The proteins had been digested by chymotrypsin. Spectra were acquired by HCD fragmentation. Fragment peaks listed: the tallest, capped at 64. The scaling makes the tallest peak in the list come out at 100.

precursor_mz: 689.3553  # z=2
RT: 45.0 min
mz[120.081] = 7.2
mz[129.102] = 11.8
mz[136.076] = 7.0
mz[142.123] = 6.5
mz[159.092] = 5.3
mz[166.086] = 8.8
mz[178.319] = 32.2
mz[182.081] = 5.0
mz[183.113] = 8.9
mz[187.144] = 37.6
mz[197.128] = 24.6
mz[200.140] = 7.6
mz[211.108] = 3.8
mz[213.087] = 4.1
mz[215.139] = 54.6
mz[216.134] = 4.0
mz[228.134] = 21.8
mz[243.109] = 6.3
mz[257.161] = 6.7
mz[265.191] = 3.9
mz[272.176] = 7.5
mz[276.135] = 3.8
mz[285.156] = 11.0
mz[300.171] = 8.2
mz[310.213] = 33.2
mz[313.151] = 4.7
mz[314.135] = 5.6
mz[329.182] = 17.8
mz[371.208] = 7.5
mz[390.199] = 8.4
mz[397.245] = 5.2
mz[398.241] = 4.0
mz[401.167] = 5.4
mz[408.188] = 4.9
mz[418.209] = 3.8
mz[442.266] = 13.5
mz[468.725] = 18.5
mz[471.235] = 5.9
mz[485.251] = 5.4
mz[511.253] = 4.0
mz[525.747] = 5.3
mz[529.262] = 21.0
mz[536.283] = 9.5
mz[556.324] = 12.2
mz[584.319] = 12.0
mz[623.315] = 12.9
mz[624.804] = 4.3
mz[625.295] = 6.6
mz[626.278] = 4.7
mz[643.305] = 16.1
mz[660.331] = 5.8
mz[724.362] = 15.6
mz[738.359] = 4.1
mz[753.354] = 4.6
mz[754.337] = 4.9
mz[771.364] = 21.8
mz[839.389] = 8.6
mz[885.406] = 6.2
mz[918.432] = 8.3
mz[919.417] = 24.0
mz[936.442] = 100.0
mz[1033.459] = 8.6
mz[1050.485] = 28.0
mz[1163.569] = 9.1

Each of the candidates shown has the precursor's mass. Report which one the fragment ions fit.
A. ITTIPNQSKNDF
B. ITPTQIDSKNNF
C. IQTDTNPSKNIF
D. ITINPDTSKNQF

The answer is D. A count of matched b and y ions gives 3 for A, 3 for B, 1 for C and 13 for D.

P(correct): 0.99
Assignments: y(8) (936.442), b(2) (215.139), a(2) (187.144), b(3)-H2O (310.213), y(9) (1050.485), b(2)-H2O (197.128), y(8)-NH3 (919.417), int IN (228.134), int PDTSK (529.262), y(8)²⁺ (468.725), int TIN (329.182), int PDTSKN (643.305), y(6) (724.362), b(4) (442.266), y(5) (623.315), y(4) (536.283), y(10) (1163.569), y(1) (166.086), y(7) (839.389), y(9)-NH3 (1033.459), y(8)-H2O (918.432), int IN-CO (200.140), F immonium (120.081), int NQ (243.109), int PDT (314.135), int PDTS (401.167), y(9)²⁺ (525.747), y(3) (408.188), int PD (213.087), int SK (216.134), y(2)-H2O (276.135)